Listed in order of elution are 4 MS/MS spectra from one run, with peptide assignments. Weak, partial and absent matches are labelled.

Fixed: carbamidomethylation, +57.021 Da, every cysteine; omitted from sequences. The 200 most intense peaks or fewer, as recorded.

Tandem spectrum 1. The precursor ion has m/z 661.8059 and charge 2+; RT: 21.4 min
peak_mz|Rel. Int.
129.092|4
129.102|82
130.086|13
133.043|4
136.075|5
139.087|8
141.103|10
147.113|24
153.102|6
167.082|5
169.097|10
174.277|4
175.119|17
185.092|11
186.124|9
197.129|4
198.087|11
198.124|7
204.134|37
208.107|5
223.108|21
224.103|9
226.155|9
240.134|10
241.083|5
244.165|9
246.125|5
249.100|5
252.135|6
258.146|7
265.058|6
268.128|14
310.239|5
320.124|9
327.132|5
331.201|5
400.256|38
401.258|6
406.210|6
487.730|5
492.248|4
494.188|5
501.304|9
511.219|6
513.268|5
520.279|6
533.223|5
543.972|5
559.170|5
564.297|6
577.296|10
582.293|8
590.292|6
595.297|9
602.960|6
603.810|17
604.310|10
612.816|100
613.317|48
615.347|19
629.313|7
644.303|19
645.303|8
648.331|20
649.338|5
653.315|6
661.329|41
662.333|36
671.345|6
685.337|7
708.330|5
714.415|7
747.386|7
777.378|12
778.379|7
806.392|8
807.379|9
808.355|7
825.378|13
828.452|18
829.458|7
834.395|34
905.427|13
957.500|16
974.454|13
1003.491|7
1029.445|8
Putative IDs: {"S[Phospho]PTENVNTPVGK": "highly likely"}
Labelled peaks:
- 147.113: y1
- 204.134: y2
- 400.256: y4
- 501.304: y5
- 615.347: y6
- 714.415: y7
- 828.452: y8
- 957.500: y9
- 265.058: b2
- 129.102: y1-H2O
- 130.086: y1-NH3
- 186.124: y2-H2O
- 167.082: b2-H3PO4
- 268.128: b3-H3PO4
- 511.219: b5-H3PO4
- 825.378: b8-H3PO4
- 612.816: precursor-H3PO4++
- 401.258: y4 13C
- 613.317: precursor-H3PO4++ 13C
- 829.458: y8 13C

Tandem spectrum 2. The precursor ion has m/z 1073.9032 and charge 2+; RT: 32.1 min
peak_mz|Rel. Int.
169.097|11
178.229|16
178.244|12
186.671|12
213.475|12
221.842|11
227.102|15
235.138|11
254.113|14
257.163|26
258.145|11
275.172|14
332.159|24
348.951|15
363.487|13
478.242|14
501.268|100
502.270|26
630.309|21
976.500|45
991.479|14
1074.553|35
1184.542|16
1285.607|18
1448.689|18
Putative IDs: {"SS[Phospho]PAYCTSSS[Phospho]DITEPEQK": "less likely", "SS[Phospho]PAYCTSS[Phospho]SDITEPEQK": "less likely", "SS[Phospho]PAYCTS[Phospho]SSDITEPEQK": "less likely"}
Labelled peaks (top candidate):
- 275.172: y2
- 501.268: y4
- 630.309: y5
- 257.163: y2-H2O
- 258.145: y2-NH3
- 254.113: b3-H3PO4
- 332.159: internal PAY
- 502.270: y4 13C

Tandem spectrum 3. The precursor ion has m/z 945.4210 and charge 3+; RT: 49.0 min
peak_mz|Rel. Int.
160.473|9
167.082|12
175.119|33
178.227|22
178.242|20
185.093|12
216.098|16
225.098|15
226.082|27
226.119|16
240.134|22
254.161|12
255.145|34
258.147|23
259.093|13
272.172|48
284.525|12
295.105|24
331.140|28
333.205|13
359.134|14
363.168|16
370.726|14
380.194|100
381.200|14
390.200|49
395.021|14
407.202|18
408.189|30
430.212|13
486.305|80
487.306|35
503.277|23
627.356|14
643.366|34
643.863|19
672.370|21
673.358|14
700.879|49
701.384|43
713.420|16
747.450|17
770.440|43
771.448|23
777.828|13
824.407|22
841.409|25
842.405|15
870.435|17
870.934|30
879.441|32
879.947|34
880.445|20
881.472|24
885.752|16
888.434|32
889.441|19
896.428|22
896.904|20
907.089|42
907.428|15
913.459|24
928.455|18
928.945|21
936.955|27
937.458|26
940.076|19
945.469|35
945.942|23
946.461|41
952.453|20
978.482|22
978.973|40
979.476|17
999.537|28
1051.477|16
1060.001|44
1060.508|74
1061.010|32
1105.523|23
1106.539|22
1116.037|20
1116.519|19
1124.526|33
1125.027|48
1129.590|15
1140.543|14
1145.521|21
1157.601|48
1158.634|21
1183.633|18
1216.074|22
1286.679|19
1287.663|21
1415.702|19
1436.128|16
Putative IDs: {"QNS[Phospho]LEYM[Oxidation]DQNDDRLKSEADTLPR": "more likely than not", "QNSLEY[Phospho]M[Oxidation]DQNDDRLKSEADTLPR": "less likely"}
Labelled peaks (top candidate):
- 175.119: y1
- 272.172: y2
- 486.305: y4
- 672.370: y6
- 888.434: y8
- 643.366: y11++
- 700.879: y12++
- 879.441: y15++
- 936.955: y16++
- 254.161: y2-H2O
- 255.145: y2-NH3
- 870.435: y8-H2O
- 870.934: y15-NH3++
- 928.455: y16-NH3++
- 225.098: b2-H2O
- 226.082: b2-NH3
- 487.306: y4 13C
- 643.863: y11++ 13C
- 701.384: y12++ 13C
- 879.947: y15++ 13C
- 880.445: y15++ 13C2
- 889.441: y8 13C
- 937.458: y16++ 13C

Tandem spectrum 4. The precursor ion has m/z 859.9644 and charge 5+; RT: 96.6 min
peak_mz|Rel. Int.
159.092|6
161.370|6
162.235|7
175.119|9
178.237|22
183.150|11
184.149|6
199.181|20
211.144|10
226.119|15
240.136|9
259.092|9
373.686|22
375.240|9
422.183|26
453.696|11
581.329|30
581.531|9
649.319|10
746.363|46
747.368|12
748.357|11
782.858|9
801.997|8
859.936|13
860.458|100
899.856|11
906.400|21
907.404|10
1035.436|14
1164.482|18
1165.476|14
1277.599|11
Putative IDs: {"LIPLLEQPVTEDDS[Phospho]EEEFFDAPCS[Phospho]PLEECPQVSCR": "less likely", "LIPLLEQPVT[Phospho]EDDSEEEFFDAPCS[Phospho]PLEECPQVSCR": "less likely"}
Labelled peaks (top candidate):
- 175.119: y1
- 422.183: y3
- 649.319: y5
- 746.363: y6
- 373.686: y6++
- 906.400: y7
- 453.696: y7++
- 1035.436: y8
- 1164.482: y9
- 899.856: y14++
- 199.181: a2
- 183.150: internal IP-CO
- 211.144: internal IP
- 226.119: internal QP
- 259.092: internal EE
- 581.329: internal PLLEQ
- 747.368: y6 13C
- 907.404: y7 13C
- 1165.476: y9 13C

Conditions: The sample analysed here came from Mus musculus. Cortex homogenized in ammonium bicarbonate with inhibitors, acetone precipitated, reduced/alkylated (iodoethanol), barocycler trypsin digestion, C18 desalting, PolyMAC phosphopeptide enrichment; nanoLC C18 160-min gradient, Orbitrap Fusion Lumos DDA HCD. Sample conditions: strain: C57; material: sensorimotor cortex homogenate; treatment: monomeric alpha-synuclein (control); time: 3 months post-injection; extract: phosphopeptide enrichment (PolyMAC). The protease used was trypsin. MS/MS on Orbitrap Fusion Lumos, fragmentation by HCD.